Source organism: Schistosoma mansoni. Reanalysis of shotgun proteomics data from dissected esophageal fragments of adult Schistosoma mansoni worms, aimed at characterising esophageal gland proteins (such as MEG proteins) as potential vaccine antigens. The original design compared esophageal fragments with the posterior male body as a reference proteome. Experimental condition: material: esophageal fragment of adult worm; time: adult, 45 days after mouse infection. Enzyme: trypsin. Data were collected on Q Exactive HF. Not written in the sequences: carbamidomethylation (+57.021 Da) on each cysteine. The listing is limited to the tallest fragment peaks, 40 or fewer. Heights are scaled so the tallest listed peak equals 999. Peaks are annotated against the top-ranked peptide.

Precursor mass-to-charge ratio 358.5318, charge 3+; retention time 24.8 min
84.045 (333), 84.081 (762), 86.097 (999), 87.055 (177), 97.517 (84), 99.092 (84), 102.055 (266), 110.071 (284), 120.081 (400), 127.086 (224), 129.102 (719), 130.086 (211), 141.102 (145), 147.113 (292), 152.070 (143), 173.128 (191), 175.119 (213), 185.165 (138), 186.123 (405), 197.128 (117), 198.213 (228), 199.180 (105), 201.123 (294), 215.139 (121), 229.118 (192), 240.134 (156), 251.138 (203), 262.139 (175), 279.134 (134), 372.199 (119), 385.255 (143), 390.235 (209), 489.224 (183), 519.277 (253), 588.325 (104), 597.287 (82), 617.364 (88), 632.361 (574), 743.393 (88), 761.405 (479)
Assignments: y1 = 147.113; y2 = 262.139; y3 = 390.235; y4 = 519.277; y5 = 632.361; y6 = 761.405; y1-H2O = 129.102; y1-NH3 = 130.086; y4-H2O++ = 251.138; y6-H2O = 743.393; y6-H2O++ = 372.199; a1 = 87.055; a2 = 186.123; internal VE-CO = 201.123; internal VE = 229.118; imm E-H2O = 84.045; imm K-NH3 = 84.081; imm L/I = 86.097; imm E = 102.055
Candidate: NVVELEKDK
Certainty: confident, 99%
Alternatives: none
Mods: none; Formula: C46H80N12O17; Theoretical neutral mass: 1072.5764 Da; Mass error: -2.7 ppm; Matched intensity: 67%; Bond coverage: 6 of 8; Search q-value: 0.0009; Observed mass: 1072.574 Da